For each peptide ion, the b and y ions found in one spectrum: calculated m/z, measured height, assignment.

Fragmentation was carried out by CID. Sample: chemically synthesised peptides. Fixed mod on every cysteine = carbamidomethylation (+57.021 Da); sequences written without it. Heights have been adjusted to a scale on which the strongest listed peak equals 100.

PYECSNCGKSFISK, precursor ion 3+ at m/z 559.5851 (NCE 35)
234.145 8 y2
247.652 1 y4(2+)
261.123 11 b2
291.168 1 y5(2+)
347.229 1 y3
355.216 1 y6(2+)
383.727 1 y7(2+)
390.166 6 b3
463.742 4 y8(2+)
494.297 3 y4
520.763 2 y9(2+)
548.713 2 b9(2+)
550.197 7 b4
564.279 1 y10(2+)
581.329 9 y5
592.229 1 b10(2+)
637.229 1 b5
644.295 31 y11(2+)
665.763 2 b11(2+)
708.816 100 y12(2+)
722.305 2 b12(2+)
751.272 3 b6
765.821 1 b13(2+)
766.446 6 y7
790.348 65 y13(2+)
911.302 1 b7
926.476 2 y8
968.324 1 b8
1040.519 1 y9
1096.419 1 b9
1127.551 1 y10
1183.451 1 b10
1287.582 1 y11
1330.519 1 b11

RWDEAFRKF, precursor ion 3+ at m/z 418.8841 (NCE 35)
166.086 13 y1
172.097 1 b2(2+)
225.645 1 y3(2+)
229.611 1 b3(2+)
294.132 4 b4(2+)
294.181 4 y2
299.179 11 y4(2+)
329.651 2 b5(2+)
334.698 100 y5(2+)
343.188 4 b2
399.219 60 y6(2+)
403.185 2 b6(2+)
450.282 11 y3
458.215 80 b3
481.236 9 b7(2+)
545.283 49 b8(2+)
549.772 2 y8(2+)
587.257 57 b4
597.351 29 y4
658.294 9 b5
668.388 9 y5
797.430 1 y6
805.363 1 b6
912.457 1 y7
1098.537 1 y8

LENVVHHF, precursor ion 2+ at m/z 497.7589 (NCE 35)
166.086 8 y1
243.134 40 b2
270.140 1 y4(2+)
303.145 35 y2
319.674 1 y5(2+)
346.690 5 b6(2+)
357.177 29 b3
376.696 43 y6(2+)
415.219 28 b7(2+)
440.204 35 y3
441.217 28 y7(2+)
456.245 23 b4
539.273 79 y4
555.314 8 b5
638.341 24 y5
692.373 15 b6
752.384 100 y6
829.432 11 b7
881.426 8 y7

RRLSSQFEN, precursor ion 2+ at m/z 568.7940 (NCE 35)
257.166 1 b4(2+)
262.103 1 y2
300.682 1 b5(2+)
313.210 3 b2
364.712 6 b6(2+)
409.172 3 y3
426.294 1 b3
438.246 8 b7(2+)
490.743 1 y8(2+)
502.767 100 b8(2+)
513.326 1 b4
537.230 2 y4
600.358 1 b5
624.262 1 y5
711.294 15 y6
728.416 1 b6
824.378 1 y7
875.485 1 b7
980.480 1 y8
1004.527 1 b8

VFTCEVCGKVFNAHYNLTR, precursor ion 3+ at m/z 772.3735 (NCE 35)
247.144 8 b2
252.150 6 y4(2+)
276.167 8 y2
348.192 13 b3
389.251 5 y3
402.212 15 y6(2+)
494.752 10 y8(2+)
503.294 19 y4
508.222 23 b4
541.244 17 b9(2+)
568.286 28 y9(2+)
617.820 16 y10(2+)
637.265 23 b5
664.312 13 b11(2+)
666.357 51 y5
681.867 29 y11(2+)
710.378 28 y12(2+)
736.333 79 b6
756.852 100 b13(2+)
790.394 48 y13(2+)
803.416 28 y6
839.928 69 y14(2+)
874.453 25 y7
896.364 9 b7
904.449 68 y15(2+)
906.913 38 b15(2+)
963.935 5 b16(2+)
984.464 79 y16(2+)
988.496 54 y8
1020.477 12 b17(2+)
1071.001 11 b18(2+)
1081.480 8 b9
1135.564 13 y9
1180.549 12 b10
1234.633 8 y10
1327.617 4 b11
1362.728 2 y11
1419.749 1 y12
1579.780 1 y13

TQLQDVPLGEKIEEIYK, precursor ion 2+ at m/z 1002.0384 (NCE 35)
310.176 2 y2
343.198 3 b3
423.260 3 y3
471.256 2 b4
526.287 1 y8(2+)
552.303 4 y4
586.283 6 b5
605.327 1 b11(2+)
611.340 1 y10(2+)
659.866 2 y11(2+)
661.869 1 b12(2+)
681.345 3 y5
685.352 6 b6
709.401 5 y12(2+)
726.391 1 b13(2+)
782.404 1 b7
790.912 1 b14(2+)
794.429 4 y6
830.943 5 y14(2+)
847.454 2 b15(2+)
887.485 23 y15(2+)
895.488 1 b8
922.524 6 y7
928.986 1 b16(2+)
951.515 1 y16(2+)
952.510 1 b9
1051.567 2 y8
1081.552 2 b10
1108.589 9 y9
1209.647 1 b11
1221.672 2 y10
1318.725 100 y11
1322.731 4 b12
1417.794 18 y12
1451.774 4 b13
1532.821 8 y13
1580.817 3 b14
1660.879 2 y14
1693.901 5 b15
1773.963 2 y15
1856.964 1 b16

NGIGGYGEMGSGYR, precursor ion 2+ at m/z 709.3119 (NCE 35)
285.156 21 b3
338.182 2 y2
342.177 2 b4
395.204 6 y3
399.199 2 b5
400.174 1 y7(2+)
482.236 8 y4
510.216 2 y9(2+)
539.257 21 y5
562.262 8 b6
567.238 6 y11(2+)
619.283 1 b7
623.780 11 y12(2+)
652.290 14 y13(2+)
670.298 17 y6
748.326 4 b8
799.340 8 y7
856.362 48 y8
879.367 5 b9
936.388 1 b10
1019.425 12 y9
1023.420 2 b11
1076.447 19 y10
1080.442 1 b12
1133.468 100 y11
1243.505 3 b13
1246.552 1 y12
1303.574 1 y13

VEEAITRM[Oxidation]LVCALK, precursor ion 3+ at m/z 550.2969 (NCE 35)
166.121 1 y3(2+)
229.118 10 b2
246.136 1 y4(2+)
260.197 1 y2
331.234 1 y3
352.212 1 y6(2+)
358.161 3 b3
400.219 4 b7(2+)
425.730 1 y7(2+)
429.198 2 b4
473.737 3 b8(2+)
491.265 2 y4
503.780 3 y8(2+)
530.279 3 b9(2+)
542.282 3 b5
554.304 1 y9(2+)
579.813 2 b10(2+)
590.333 3 y5
610.846 9 y10(2+)
643.330 1 b6
646.365 16 y11(2+)
659.828 1 b11(2+)
695.347 1 b12(2+)
703.417 3 y6
710.886 100 y12(2+)
751.889 1 b13(2+)
775.407 17 y13(2+)
799.431 1 b7
850.453 3 y7
946.466 1 b8
1059.550 1 b9
1158.619 1 b10
1220.685 1 y10
1318.649 1 b11

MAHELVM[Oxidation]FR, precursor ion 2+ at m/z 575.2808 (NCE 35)
175.119 1 y1
203.085 1 b2
235.097 1 b4(2+)
284.649 1 y4(2+)
322.187 6 y2
340.144 9 b3
341.173 1 b6(2+)
341.191 1 y5(2+)
469.186 17 b4
469.223 17 y3
474.242 100 y7(2+)
488.225 1 b8(2+)
509.761 8 y8(2+)
568.291 12 y4
582.270 3 b5
681.339 21 b6
681.375 21 y5
810.418 22 y6
828.374 3 b7
947.477 3 y7
975.443 2 b8
1018.514 1 y8

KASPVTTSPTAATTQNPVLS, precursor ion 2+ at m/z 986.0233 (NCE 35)
287.171 1 b3
318.202 1 y3
384.224 1 b4
415.255 15 y4
483.293 8 b5
521.282 1 b11(2+)
529.298 7 y5
584.340 4 b6
607.325 1 b13(2+)
657.357 3 y6
685.388 16 b7
721.878 1 b15(2+)
758.404 9 y7
772.420 37 b8
778.899 10 b16(2+)
827.426 7 b17(2+)
859.452 26 y8
869.473 7 b9
876.960 36 b18(2+)
930.489 16 y9
933.502 100 b19(2+)
970.520 7 b10
1001.526 2 y10
1041.557 28 b11
1102.574 1 y11
1112.595 32 b12
1199.627 32 y12
1213.642 22 b13
1286.659 14 y13
1314.690 11 b14
1387.706 4 y14
1442.749 25 b15
1488.754 11 y15
1556.792 42 b16
1587.822 1 y16
1653.844 1 b17
1684.875 6 y17
1752.913 1 b18
1771.907 2 y18